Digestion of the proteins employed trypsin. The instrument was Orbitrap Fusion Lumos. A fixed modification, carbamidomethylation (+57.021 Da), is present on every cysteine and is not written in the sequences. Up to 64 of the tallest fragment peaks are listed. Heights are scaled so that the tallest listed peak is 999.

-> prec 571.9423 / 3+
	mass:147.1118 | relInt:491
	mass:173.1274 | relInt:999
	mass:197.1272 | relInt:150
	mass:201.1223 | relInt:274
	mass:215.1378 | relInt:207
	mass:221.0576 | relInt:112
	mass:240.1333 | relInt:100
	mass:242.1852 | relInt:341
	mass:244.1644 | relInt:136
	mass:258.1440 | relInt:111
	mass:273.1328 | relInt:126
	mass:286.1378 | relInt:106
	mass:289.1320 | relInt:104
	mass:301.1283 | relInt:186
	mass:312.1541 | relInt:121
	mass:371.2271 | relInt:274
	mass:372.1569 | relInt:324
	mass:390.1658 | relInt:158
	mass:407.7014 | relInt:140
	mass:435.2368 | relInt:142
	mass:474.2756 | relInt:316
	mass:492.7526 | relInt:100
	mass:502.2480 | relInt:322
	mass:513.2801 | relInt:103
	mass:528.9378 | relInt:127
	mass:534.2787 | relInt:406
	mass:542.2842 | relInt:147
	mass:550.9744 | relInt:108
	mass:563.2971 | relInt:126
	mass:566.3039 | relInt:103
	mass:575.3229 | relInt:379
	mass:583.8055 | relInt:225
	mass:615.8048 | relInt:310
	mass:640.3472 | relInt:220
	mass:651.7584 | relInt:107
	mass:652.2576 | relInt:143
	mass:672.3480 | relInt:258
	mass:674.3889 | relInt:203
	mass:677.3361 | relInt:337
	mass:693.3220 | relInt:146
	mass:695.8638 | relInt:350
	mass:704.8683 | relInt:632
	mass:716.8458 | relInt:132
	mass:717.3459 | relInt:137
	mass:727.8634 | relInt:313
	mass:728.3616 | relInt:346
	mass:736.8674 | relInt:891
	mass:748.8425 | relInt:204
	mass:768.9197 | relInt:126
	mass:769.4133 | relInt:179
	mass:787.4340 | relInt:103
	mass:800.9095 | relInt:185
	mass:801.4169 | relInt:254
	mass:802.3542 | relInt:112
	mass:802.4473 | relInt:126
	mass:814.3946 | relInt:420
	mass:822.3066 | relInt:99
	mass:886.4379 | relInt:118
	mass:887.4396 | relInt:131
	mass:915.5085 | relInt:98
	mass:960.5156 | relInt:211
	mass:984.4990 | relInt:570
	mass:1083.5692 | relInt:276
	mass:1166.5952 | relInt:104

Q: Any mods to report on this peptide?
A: Yes. To report: oxidation on M6.

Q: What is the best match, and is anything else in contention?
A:
  TVQDYM(+15.99)GTQVTGGGRK - 99%

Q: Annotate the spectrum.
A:
mz,ion
173.13,a2
147.11,y1
575.32,y6
474.28,y5
201.12,b2
960.52,y10
748.84,y14-NH3(2+)
674.39,y7
693.32,y13(2+)
802.45,y8
312.15,b3-NH3
258.14,internal VTG
240.13,internal VTG-H2O
Likely co-fragmented peptide: LKEIM(+15.99)VGIHNQCKK, 3+, precursor 571.97. Ions: b2 242.19, b3 371.23, y3 435.24, y4 563.30, y5 677.34, b7 787.43, y6 814.39, y8 984.50, y9 1083.57